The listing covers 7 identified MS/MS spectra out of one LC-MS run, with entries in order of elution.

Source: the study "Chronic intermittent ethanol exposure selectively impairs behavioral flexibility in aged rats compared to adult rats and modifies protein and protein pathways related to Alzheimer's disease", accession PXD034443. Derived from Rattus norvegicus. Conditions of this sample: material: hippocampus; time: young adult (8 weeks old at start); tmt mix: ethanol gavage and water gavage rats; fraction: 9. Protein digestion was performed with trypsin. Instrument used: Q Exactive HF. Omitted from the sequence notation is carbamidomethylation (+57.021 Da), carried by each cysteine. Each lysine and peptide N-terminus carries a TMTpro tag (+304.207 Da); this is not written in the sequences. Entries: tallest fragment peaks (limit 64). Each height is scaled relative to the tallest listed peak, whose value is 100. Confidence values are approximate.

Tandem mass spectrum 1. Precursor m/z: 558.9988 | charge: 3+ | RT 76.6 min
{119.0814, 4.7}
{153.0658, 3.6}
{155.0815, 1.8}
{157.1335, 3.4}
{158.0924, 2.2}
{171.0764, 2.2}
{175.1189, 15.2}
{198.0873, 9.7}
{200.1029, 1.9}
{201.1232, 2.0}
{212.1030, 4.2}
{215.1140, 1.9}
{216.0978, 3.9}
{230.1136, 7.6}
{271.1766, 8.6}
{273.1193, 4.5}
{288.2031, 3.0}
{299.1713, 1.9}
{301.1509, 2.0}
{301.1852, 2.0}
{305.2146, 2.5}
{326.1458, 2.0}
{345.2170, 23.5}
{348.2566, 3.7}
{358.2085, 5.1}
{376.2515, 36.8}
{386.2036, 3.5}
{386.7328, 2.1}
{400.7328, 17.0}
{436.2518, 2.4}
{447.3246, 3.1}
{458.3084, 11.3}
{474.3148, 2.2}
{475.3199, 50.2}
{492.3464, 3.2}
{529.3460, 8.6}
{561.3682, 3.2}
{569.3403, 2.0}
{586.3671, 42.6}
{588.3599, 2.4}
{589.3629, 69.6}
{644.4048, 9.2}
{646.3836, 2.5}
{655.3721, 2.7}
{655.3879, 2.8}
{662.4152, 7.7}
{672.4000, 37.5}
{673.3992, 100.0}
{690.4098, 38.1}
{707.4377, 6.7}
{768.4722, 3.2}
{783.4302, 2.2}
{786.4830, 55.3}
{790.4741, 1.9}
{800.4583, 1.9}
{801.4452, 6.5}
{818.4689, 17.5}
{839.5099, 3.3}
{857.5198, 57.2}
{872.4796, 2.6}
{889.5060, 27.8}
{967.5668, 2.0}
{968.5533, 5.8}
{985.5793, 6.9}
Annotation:
175.1189 → y(1)
288.2031 → y(2)
458.3084 → y(4)
529.3460 → y(5)
586.3671 → y(6)
673.3992 → y(7)
786.4830 → y(8)
857.5198 → y(9)
985.5793 → y(10)
376.2515 → b(1)
475.3199 → b(2)
589.3629 → b(3)
690.4098 → b(4)
818.4689 → b(5)
889.5060 → b(6)
158.0924 → y(1)-NH3
271.1766 → y(2)-NH3
569.3403 → y(6)-NH3
655.3879 → y(7)-H2O
768.4722 → y(8)-H2O
839.5099 → y(9)-H2O
967.5668 → y(10)-H2O
968.5533 → y(10)-NH3
672.4000 → b(4)-H2O
800.4583 → b(5)-H2O
801.4452 → b(5)-NH3
872.4796 → b(6)-NH3
348.2566 → a(1)
447.3246 → a(2)
561.3682 → a(3)
662.4152 → a(4)
790.4741 → a(5)
198.0873 → internal-NT-H2O
200.1029 → internal-QA
201.1232 → internal-LS
212.1030 → internal-TQ-H2O
216.0978 → internal-NT
230.1136 → internal-TQ
273.1193 → internal-SGAG
299.1713 → internal-GAGI
301.1509 → internal-TQA
305.2146 → tag ion
Suggested sequence: AVNTQALSGAGILR, 0.99
Matched intensity: 86%

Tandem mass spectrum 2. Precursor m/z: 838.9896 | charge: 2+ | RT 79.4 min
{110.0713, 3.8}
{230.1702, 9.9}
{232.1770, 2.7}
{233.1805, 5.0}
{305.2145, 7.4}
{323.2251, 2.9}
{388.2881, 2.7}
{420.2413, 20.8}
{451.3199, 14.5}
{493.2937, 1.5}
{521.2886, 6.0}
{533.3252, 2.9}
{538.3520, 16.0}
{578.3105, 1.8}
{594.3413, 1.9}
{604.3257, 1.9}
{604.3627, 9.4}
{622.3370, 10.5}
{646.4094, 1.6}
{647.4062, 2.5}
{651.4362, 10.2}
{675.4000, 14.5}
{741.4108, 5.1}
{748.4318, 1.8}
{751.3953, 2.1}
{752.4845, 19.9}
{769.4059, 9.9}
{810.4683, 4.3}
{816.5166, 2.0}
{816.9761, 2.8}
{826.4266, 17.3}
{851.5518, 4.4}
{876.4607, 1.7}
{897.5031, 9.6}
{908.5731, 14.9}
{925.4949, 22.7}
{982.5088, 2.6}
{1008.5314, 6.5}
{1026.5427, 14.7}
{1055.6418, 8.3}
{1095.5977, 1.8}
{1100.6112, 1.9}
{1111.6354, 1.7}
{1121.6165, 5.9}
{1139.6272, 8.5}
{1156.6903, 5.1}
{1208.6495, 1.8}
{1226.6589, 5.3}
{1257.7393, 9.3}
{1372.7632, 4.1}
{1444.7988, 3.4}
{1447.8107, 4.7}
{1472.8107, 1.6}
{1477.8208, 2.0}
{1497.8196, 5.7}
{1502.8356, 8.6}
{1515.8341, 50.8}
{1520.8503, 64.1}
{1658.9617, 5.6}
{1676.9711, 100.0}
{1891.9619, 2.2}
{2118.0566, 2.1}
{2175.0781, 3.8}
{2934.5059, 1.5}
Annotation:
451.3199 → y(1)
538.3520 → y(2)
651.4362 → y(3)
752.4845 → y(4)
851.5518 → y(5)
908.5731 → y(6)
1055.6418 → y(7)
1156.6903 → y(8)
1257.7393 → y(9)
420.2413 → b(1)
521.2886 → b(2)
622.3370 → b(3)
769.4059 → b(4)
826.4266 → b(5)
925.4949 → b(6)
1026.5427 → b(7)
1139.6272 → b(8)
1226.6589 → b(9)
604.3257 → b(3)-H2O
751.3953 → b(4)-H2O
1008.5314 → b(7)-H2O
1121.6165 → b(8)-H2O
1208.6495 → b(9)-H2O
493.2937 → a(2)
594.3413 → a(3)
741.4108 → a(4)
897.5031 → a(6)
1111.6354 → a(8)
1676.9711 → p
305.2145 → tag ion
Suggested sequence: DTTFGVTLSK, 0.99
Matched intensity: 60%

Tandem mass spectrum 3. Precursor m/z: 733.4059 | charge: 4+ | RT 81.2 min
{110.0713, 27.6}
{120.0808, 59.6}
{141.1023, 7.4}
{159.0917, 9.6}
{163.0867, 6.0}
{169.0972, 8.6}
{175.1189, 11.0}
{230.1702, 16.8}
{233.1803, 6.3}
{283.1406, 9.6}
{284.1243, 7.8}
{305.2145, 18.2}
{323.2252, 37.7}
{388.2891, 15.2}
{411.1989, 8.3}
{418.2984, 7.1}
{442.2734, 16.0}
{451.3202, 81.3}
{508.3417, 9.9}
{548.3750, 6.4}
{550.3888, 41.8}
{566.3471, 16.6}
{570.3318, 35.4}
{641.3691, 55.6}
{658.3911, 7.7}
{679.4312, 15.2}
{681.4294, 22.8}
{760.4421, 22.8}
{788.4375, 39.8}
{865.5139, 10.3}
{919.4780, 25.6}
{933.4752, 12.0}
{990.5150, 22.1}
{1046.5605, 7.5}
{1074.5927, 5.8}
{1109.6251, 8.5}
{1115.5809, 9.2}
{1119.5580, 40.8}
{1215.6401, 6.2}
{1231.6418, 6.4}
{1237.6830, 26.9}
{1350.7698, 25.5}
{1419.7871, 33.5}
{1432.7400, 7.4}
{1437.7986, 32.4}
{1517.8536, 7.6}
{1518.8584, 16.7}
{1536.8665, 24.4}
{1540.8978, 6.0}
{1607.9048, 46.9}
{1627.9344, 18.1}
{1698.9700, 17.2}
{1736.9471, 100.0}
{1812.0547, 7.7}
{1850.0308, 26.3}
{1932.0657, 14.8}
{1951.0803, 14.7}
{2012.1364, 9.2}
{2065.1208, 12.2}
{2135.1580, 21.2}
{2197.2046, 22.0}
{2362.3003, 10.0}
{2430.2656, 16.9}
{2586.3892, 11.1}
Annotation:
451.3202 → y(1)
566.3471 → y(2)
679.4312 → y(3)
865.5139 → y(4)
1540.8978 → y(7)
1627.9344 → y(8)
1698.9700 → y(9)
1812.0547 → y(10)
2012.1364 → y(12)
442.2734 → b(1)
570.3318 → b(2)
641.3691 → b(3)
788.4375 → b(4)
919.4780 → b(5)
990.5150 → b(6)
1119.5580 → b(7)
1231.6418 → b(16)-H2O++
760.4421 → a(4)
110.0713 → imm H
120.0808 → imm F
159.0917 → imm W
305.2145 → tag ion
Suggested sequence: HQAFMAELASNKEWLDK, 0.99
Matched intensity: 43% | Organism: Rattus norvegicus

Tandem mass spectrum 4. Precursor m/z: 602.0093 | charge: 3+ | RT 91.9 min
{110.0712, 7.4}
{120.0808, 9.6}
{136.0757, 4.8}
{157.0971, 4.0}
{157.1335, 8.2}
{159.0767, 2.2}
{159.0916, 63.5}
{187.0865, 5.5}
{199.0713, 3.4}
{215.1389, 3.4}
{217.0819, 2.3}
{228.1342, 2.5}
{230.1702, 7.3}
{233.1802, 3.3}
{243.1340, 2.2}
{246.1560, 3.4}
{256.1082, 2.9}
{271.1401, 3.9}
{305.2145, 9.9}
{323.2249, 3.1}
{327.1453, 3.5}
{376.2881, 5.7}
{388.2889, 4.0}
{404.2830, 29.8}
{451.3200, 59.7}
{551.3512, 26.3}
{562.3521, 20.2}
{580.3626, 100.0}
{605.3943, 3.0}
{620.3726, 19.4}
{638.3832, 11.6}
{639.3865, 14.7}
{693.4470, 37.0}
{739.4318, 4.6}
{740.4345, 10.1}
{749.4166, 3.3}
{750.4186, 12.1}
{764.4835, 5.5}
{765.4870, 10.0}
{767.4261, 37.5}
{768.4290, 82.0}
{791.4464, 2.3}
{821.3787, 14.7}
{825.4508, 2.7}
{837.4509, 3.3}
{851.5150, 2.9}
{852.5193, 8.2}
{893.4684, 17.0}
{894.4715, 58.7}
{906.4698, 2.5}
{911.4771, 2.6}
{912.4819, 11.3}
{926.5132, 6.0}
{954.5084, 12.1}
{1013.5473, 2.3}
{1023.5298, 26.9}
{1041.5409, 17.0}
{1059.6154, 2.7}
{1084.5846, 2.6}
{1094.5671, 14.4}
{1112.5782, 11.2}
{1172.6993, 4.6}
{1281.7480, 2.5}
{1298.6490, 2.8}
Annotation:
451.3200 → y(1)
580.3626 → y(2)
693.4470 → y(3)
764.4835 → y(4)
851.5150 → y(5)
404.2830 → b(1)
551.3512 → b(2)
638.3832 → b(3)
767.4261 → b(4)
562.3521 → y(2)-H2O
620.3726 → b(3)-H2O
749.4166 → b(4)-H2O
376.2881 → a(1)
739.4318 → a(4)
159.0767 → internal-SA
199.0713 → internal-SE-H2O
215.1389 → internal-IE-CO
217.0819 → internal-SE
243.1340 → internal-IE
120.0808 → imm F
159.0916 → imm W
305.2145 → tag ion
Suggested sequence: VFSEWSAIEK, 0.99
Matched intensity: 52%

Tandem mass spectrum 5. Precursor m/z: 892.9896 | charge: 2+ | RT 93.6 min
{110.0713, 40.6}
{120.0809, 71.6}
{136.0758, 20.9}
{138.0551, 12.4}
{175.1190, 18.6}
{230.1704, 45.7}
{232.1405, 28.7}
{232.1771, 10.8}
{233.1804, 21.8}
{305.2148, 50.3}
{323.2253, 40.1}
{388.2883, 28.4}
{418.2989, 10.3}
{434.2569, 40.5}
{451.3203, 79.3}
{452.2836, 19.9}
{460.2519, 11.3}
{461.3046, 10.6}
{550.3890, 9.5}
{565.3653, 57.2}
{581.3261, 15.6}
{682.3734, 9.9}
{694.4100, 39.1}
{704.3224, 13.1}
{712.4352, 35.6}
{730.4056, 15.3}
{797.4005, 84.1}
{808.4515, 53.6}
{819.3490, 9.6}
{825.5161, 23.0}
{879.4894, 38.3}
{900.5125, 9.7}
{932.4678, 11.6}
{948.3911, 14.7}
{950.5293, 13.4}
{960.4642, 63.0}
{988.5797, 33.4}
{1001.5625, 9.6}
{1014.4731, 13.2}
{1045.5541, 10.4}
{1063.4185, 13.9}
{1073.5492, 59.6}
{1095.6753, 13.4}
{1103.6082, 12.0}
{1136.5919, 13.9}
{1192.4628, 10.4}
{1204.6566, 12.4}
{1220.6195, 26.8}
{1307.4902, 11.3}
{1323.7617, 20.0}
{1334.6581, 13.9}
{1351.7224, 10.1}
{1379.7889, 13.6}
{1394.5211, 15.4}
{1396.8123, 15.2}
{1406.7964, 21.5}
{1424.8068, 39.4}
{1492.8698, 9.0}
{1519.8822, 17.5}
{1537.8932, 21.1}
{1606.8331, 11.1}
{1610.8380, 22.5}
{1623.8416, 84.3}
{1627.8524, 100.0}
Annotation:
451.3203 → y(1)
565.3653 → y(2)
712.4352 → y(3)
825.5161 → y(4)
988.5797 → y(5)
1103.6082 → y(6)
1204.6566 → y(7)
1351.7224 → y(8)
434.2569 → b(1)
581.3261 → b(2)
682.3734 → b(3)
797.4005 → b(4)
960.4642 → b(5)
1073.5492 → b(6)
1220.6195 → b(7)
1334.6581 → b(8)
932.4678 → a(5)
1045.5541 → a(6)
120.0809 → imm F
136.0758 → imm Y
305.2148 → tag ion
Suggested sequence: EFTDYLFNK, 0.99
Matched intensity: 43%
Likely also present: FLENAAADFSDEDEDEDIDGR, charge 3, m/z 893.06; its peaks: y(1) 175.1190, y(2) 232.1405, y(4) 460.2519, b(3) 694.4100, y(6) 704.3224, b(4) 808.4515, y(7) 819.3490, b(5) 879.4894, y(8) 948.3911, b(6) 950.5293, y(9) 1063.4185, b(8) 1136.5919, y(10) 1192.4628, y(11) 1307.4902, y(12) 1394.5211

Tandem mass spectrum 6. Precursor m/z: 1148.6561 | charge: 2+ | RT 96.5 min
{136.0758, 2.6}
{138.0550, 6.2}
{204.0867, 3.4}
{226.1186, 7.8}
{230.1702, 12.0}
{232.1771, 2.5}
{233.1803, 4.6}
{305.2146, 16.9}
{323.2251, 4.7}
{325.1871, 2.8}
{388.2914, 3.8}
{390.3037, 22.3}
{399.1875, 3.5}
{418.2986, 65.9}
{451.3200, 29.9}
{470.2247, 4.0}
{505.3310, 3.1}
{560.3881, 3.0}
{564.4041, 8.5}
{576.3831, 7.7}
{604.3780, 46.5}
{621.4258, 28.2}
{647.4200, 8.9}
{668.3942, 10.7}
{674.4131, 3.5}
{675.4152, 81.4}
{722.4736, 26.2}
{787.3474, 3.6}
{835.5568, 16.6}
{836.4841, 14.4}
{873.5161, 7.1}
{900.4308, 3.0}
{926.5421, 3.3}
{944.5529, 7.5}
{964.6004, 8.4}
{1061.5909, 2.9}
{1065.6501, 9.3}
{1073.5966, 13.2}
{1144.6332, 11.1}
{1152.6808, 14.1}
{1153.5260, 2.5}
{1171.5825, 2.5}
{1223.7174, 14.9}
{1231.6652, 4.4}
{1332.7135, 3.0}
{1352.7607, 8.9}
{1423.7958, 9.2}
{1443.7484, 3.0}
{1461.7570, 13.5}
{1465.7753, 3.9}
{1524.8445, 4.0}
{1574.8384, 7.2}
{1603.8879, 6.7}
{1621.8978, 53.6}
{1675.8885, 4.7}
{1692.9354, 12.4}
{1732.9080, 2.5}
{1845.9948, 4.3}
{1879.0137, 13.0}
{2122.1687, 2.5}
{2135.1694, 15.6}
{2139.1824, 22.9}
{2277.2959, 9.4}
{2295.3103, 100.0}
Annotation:
451.3200 → y(1)
564.4041 → y(2)
621.4258 → y(3)
722.4736 → y(4)
835.5568 → y(5)
964.6004 → y(6)
1065.6501 → y(7)
1152.6808 → y(8)
1223.7174 → y(9)
1352.7607 → y(10)
1423.7958 → y(11)
1524.8445 → y(12)
1621.8978 → y(13)
1692.9354 → y(14)
1879.0137 → y(15)
418.2986 → b(1)
604.3780 → b(2)
675.4152 → b(3)
873.5161 → b(5)
944.5529 → b(6)
1073.5966 → b(7)
1144.6332 → b(8)
1231.6652 → b(9)
1332.7135 → b(10)
1461.7570 → b(11)
1574.8384 → b(12)
1675.8885 → b(13)
1732.9080 → b(14)
1845.9948 → b(15)
1603.8879 → y(13)-H2O
926.5421 → b(6)-H2O
1443.7484 → b(11)-H2O
390.3037 → a(1)
576.3831 → a(2)
647.4200 → a(3)
399.1875 → internal-PTAE
470.2247 → internal-PTAEA
305.2146 → tag ion
Suggested sequence: IWAPTAEASTELTGLK, 0.99
Matched intensity: 70% | Organism: Rattus norvegicus

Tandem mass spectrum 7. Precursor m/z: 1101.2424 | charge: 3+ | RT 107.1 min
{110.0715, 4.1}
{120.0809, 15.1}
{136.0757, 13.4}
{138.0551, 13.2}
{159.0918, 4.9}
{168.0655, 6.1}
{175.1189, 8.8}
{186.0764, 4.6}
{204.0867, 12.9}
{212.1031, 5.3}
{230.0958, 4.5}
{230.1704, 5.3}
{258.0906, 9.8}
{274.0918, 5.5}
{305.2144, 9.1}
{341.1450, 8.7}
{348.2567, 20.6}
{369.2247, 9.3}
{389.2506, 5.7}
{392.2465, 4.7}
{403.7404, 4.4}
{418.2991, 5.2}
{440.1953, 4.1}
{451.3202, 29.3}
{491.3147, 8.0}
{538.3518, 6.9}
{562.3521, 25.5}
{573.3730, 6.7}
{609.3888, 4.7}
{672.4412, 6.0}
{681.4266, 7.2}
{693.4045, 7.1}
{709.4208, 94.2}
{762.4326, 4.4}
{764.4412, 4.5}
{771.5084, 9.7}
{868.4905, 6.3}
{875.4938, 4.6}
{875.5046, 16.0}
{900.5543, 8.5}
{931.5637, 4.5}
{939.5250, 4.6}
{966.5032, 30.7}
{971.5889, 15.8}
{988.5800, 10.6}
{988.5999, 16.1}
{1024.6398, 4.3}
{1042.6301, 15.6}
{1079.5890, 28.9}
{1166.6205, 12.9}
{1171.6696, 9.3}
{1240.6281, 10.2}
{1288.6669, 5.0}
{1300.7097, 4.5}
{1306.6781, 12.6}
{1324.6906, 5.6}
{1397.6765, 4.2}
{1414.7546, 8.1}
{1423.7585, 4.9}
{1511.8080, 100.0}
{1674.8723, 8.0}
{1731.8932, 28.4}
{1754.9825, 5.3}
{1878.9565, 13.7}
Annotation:
175.1189 → y(1)
389.2506 → y(3)
573.3730 → y(5)
672.4412 → y(6)
771.5084 → y(7)
900.5543 → y(8)
971.5889 → y(9)
1042.6301 → y(10)
1171.6696 → y(11)
1300.7097 → y(12)
1414.7546 → y(13)
1511.8080 → y(14)
1674.8723 → y(15)
1731.8932 → y(16)
1878.9565 → y(17)
392.2465 → b(1)
491.3147 → b(2)
562.3521 → b(3)
709.4208 → b(4)
966.5032 → b(6)
1079.5890 → b(7)
1166.6205 → b(8)
1324.6906 → b(10)
1423.7585 → b(11)
1306.6781 → b(10)-H2O
681.4266 → a(4)
212.1031 → internal-PN
230.0958 → internal-PC-CO
258.0906 → internal-PC
341.1450 → internal-PNE
120.0809 → imm F
136.0757 → imm Y
305.2144 → tag ion
Suggested sequence: SVAFPCISTGVFGYPNEEAAEVVLATLR, 0.99
Matched intensity: 69% | Organism: Rattus norvegicus